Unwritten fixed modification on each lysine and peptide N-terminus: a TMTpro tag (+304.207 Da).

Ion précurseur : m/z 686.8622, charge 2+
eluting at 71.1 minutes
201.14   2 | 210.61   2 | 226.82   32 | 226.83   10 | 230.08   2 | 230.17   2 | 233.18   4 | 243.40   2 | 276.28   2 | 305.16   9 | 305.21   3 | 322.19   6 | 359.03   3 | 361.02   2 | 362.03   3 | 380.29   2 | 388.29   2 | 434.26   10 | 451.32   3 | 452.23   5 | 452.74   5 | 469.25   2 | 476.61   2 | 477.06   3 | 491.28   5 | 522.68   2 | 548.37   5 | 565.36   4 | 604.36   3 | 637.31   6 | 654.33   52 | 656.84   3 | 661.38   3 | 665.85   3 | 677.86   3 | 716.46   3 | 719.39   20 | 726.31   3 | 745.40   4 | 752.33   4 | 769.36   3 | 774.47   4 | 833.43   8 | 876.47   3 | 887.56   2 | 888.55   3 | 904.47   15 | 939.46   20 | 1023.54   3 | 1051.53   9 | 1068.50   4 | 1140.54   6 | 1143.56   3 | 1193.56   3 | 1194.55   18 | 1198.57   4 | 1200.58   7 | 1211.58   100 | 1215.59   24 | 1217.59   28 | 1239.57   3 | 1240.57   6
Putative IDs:
1) EGLDNAFFR (confidence 0.99)
Modifications: only the fixed ones
Elemental formula: C56[13C]7H94N14[15N]2O18
Monoisotopic mass: 1371.7108 Da
Precursor mass error: -0.7 ppm
Intensity explained: 36%
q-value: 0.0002
Protein: DNA binding HTH domain-containing protein (Bd1238, Q6MNL0)
Order taken from the database: F8-R9
Identified fragments: 322.19 = y2; 654.33 = y5; 769.36 = y6; 939.46 = y8; 434.26 = b1; 491.28 = b2; 604.36 = b3; 719.39 = b4; 833.43 = b5; 904.47 = b6; 1051.53 = b7; 305.16 = y2-NH3; 452.23 = y3-NH3; 637.31 = y5-NH3; 752.33 = y6-NH3; 876.47 = a6; 1023.54 = a7; 677.86 = parent-H2O++; 305.21 = tag ion

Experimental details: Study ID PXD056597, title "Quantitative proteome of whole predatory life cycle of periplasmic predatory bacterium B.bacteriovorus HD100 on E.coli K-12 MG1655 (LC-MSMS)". The sample material stems from Bdellovibrio bacteriovorus HD100. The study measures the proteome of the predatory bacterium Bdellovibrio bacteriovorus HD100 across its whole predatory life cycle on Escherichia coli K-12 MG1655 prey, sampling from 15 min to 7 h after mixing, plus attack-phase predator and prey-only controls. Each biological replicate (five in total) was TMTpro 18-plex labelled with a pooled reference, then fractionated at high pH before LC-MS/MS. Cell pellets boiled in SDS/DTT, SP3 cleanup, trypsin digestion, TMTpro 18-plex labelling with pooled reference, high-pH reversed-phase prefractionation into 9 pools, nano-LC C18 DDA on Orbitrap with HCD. Sample details: strain: HD100 and K-12 MG1655; material: cell pellet; genotype: wild type; medium: Ca/HEPES buffer. Enzyme: trypsin. Mass spectrometer: Orbitrap Fusion Lumos.